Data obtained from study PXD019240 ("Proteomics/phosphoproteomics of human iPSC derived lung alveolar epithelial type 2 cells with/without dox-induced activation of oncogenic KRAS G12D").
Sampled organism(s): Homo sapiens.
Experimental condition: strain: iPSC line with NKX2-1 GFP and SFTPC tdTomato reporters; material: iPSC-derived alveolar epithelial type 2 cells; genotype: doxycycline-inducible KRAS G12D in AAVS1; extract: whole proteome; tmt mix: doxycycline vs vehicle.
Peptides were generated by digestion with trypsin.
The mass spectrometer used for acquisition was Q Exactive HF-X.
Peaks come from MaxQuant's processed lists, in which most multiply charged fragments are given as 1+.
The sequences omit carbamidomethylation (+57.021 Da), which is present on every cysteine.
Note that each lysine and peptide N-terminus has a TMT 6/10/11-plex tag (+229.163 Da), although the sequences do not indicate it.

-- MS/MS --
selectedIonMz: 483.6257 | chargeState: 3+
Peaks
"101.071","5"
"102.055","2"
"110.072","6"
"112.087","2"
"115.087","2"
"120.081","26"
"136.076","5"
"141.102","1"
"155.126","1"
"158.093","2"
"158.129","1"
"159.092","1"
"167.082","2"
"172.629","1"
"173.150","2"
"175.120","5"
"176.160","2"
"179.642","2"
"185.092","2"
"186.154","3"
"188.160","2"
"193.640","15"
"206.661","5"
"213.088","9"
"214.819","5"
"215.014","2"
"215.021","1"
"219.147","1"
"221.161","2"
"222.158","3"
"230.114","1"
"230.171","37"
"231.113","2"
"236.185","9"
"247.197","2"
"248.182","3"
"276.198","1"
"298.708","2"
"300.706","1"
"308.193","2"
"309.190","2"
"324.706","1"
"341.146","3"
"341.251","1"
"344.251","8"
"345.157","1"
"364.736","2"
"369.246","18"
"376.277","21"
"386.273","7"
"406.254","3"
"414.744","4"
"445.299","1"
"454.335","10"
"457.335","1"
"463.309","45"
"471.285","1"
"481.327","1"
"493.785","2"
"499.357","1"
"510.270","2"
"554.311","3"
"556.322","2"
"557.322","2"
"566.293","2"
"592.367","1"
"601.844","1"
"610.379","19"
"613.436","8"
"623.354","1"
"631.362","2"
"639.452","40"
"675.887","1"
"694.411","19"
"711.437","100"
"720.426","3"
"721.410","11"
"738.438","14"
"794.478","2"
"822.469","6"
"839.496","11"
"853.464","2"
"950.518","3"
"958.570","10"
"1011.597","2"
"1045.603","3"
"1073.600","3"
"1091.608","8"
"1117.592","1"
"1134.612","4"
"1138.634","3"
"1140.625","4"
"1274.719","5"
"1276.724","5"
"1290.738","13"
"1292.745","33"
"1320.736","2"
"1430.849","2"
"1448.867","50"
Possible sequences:
1. RLPDQFSK - high, 99%
Chemical formula: C60[13C]8H111N15[15N]2O17; Theoretical neutral mass: 1447.8553 Da; Share of listed intensity explained: 60%; Bonds covered: 7 of 7; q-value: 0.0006; Protein's organism: Homo sapiens; Stretches of unproven order: none
Marked peaks:
376.28	y1
463.31	y2
610.38	y3
738.44	y4
853.46	y5
950.52	y6
386.27	b1
193.64	b1^2
499.36	b2
298.71	b3^2
711.44	b4
839.50	b5
493.79	b6^2
1073.60	b7
445.30	y2-18
592.37	y3-18
720.43	y4-18
721.41	y4-17
694.41	b4-17
822.47	b5-17
1045.60	a7
1448.87	precursor
185.09	int. PD-28
213.09	int. PD
341.15	int. PDQ
101.07	Imm-Q
112.09	Imm-R-17
120.08	Imm-F
230.17	whole tag